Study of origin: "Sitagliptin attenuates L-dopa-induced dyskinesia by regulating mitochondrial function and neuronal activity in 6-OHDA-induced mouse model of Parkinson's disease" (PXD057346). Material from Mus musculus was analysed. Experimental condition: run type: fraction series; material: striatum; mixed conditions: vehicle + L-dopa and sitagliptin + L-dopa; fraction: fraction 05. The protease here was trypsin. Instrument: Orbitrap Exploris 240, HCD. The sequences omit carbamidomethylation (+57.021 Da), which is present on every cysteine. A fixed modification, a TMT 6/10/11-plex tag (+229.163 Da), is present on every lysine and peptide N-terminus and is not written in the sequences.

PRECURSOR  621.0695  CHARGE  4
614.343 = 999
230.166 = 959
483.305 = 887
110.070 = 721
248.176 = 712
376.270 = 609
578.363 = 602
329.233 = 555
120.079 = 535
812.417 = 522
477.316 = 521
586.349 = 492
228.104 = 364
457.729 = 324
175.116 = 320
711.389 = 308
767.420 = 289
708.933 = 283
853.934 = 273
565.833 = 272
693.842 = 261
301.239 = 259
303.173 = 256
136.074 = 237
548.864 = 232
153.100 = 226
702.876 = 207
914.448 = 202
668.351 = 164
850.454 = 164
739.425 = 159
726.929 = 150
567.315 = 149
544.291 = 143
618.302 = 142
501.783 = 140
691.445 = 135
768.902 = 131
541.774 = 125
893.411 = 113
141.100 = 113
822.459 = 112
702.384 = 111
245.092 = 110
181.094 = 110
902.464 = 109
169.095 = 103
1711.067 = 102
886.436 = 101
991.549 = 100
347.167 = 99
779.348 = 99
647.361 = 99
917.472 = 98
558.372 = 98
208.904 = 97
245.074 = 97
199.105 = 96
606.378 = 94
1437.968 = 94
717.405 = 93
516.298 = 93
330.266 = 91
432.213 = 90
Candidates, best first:
#1 VPGMPM(+15.99)SDQYVKLEEQR | 0.95
Mods: oxidation on M6
Chemical formula: C102[13C]8H179N25[15N]2O33S2
Calculated mass: 2480.2809 Da
Intensity explained: 41%
Backbone bonds with an ion: 12 of 16
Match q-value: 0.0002
Annotated peaks:
614.343 = 999 <b(4)>
230.166 = 959 <cleaved tag>
483.305 = 887 <b(3)>
110.070 = 721 <unknown>
248.176 = 712 <unknown>
376.270 = 609 <unknown>
578.363 = 602 <unknown>
329.233 = 555 <b(1)>
120.079 = 535 <unknown>
812.417 = 522 <y(11)^2+>
477.316 = 521 <unknown>
586.349 = 492 <a(4)>
228.104 = 364 <unknown>
457.729 = 324 <unknown>
175.116 = 320 <y(1)>
711.389 = 308 <y(9)^2+>
767.420 = 289 <unknown>
708.933 = 283 <unknown>
853.934 = 273 <unknown>
565.833 = 272 <y(7)^2+>
693.842 = 261 <unknown>
301.239 = 259 <a(1)>
303.173 = 256 <y(2)>
136.074 = 237 <Y immonium>
548.864 = 232 <unknown>
153.100 = 226 <unknown>
702.876 = 207 <y(9)-NH3^2+>
914.448 = 202 <unknown>
668.351 = 164 <unknown>
850.454 = 164 <unknown>
739.425 = 159 <unknown>
726.929 = 150 <unknown>
567.315 = 149 <unknown>
544.291 = 143 <unknown>
618.302 = 142 <unknown>
501.783 = 140 <unknown>
691.445 = 135 <unknown>
768.902 = 131 <y(10)^2+>
541.774 = 125 <unknown>
893.411 = 113 <unknown>
141.100 = 113 <unknown>
822.459 = 112 <unknown>
702.384 = 111 <y(9)-H2O^2+>
245.092 = 110 <unknown>
181.094 = 110 <unknown>
902.464 = 109 <unknown>
169.095 = 103 <unknown>
1711.067 = 102 <unknown>
886.436 = 101 <unknown>
991.549 = 100 <unknown>
347.167 = 99 <unknown>
779.348 = 99 <unknown>
647.361 = 99 <y(8)^2+>
917.472 = 98 <unknown>
558.372 = 98 <unknown>
208.904 = 97 <unknown>
245.074 = 97 <unknown>
199.105 = 96 <unknown>
606.378 = 94 <unknown>
1437.968 = 94 <unknown>
717.405 = 93 <unknown>
516.298 = 93 <y(6)^2+>
330.266 = 91 <unknown>
432.213 = 90 <y(3)>